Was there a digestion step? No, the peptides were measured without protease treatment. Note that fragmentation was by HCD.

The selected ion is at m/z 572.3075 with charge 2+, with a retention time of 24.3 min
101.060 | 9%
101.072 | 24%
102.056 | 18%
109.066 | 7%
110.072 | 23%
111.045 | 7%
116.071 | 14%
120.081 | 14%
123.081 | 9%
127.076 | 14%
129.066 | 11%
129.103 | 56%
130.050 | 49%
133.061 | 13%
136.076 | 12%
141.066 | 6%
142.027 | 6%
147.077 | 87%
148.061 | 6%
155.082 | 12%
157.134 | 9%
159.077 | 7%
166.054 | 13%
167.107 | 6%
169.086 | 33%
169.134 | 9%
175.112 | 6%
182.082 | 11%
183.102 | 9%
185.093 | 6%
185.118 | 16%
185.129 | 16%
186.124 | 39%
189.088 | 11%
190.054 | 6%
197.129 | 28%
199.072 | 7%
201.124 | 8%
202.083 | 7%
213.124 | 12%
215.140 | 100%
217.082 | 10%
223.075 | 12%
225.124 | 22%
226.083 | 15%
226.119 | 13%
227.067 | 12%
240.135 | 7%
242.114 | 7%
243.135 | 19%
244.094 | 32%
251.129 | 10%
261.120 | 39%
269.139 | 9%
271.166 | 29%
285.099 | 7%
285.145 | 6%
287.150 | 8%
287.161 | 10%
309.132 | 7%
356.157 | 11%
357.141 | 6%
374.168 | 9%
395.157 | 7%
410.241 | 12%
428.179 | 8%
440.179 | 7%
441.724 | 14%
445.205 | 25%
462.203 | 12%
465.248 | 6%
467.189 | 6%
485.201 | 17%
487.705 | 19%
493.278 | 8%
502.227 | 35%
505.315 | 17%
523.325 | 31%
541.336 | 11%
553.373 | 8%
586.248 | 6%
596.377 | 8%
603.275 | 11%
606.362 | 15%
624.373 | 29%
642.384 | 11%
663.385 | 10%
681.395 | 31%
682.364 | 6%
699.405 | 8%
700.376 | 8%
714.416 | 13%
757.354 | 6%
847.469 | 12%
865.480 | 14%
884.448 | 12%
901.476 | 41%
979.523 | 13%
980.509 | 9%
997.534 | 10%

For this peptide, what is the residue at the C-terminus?
Q, glutamine.

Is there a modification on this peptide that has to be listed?
Negative.

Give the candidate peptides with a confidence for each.
ELGKLTGPSNQ - very high

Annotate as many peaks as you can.
101.072 [imm(Q)], 102.056 [a1], 129.066 [y1-H2O], 130.050 [y1-NH3], 141.066 [int(TG-H2O)], 147.077 [y1], 155.082 [int(GP)], 159.077 [int(TG)], 185.093 [int(PS)], 186.124 [int(GK)], 202.083 [int(SN)], 215.140 [a2], 225.124 [b2-H2O], 242.114 [int(GPS)], 243.135 [b2], 244.094 [y2-NH3], 261.120 [y2], 356.157 [int(GPSN)], 410.241 [b4-H2O], 428.179 [y4-NH3], 445.205 [y4], 485.201 [y5-NH3], 502.227 [y5], 523.325 [b5-H2O], 541.336 [b5], 586.248 [y6-NH3], 603.275 [y6], 624.373 [b6-H2O], 642.384 [b6], 681.395 [b7-H2O], 699.405 [b7], 865.480 [b9-H2O], 884.448 [y9-NH3], 901.476 [y9], 979.523 [b10-H2O], 980.509 [b10-NH3], 997.534 [b10]

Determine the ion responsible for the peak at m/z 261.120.
m/z 261.120 = y2; the last 2 residues (NQ), charge 1+.

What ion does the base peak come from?
The signal at m/z 215.140 corresponds to a2, namely the first 2 residues (EL), charge 1+, minus CO.